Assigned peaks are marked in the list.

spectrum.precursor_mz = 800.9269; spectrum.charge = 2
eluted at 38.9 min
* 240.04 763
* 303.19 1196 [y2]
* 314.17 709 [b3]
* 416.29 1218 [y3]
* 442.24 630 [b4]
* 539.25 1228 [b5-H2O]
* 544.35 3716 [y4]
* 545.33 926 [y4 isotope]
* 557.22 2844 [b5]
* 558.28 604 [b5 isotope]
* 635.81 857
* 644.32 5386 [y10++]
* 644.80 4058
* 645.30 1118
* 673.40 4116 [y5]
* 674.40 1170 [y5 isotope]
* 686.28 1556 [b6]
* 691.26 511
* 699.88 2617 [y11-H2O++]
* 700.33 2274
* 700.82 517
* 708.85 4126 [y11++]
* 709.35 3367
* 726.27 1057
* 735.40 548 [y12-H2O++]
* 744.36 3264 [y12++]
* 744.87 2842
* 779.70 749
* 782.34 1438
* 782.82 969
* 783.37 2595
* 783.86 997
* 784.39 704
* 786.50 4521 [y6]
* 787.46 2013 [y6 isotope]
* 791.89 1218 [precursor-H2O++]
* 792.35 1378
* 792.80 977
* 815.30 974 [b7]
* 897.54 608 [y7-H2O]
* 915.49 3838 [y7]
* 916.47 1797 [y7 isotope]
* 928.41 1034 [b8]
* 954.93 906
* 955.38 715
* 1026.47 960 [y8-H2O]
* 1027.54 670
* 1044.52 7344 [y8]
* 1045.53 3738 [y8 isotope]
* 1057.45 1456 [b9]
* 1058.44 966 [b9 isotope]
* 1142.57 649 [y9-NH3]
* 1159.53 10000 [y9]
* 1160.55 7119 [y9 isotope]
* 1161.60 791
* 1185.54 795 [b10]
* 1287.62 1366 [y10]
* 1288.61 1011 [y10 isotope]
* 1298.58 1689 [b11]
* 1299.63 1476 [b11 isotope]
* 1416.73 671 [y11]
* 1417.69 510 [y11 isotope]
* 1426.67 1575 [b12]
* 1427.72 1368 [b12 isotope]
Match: IAEKDEEIEQLKR
Confidence in the match: 50%
Not ruled out: LAEKDEEIEQIKR 50%
Precursor neutral mass: 1599.839 Da

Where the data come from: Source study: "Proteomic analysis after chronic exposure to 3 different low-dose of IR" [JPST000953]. Sample details: organism: Oryzias latipes; material: whole body. The proteins had been digested by trypsin. Expect fragment mass errors of up to 0.5 m/z.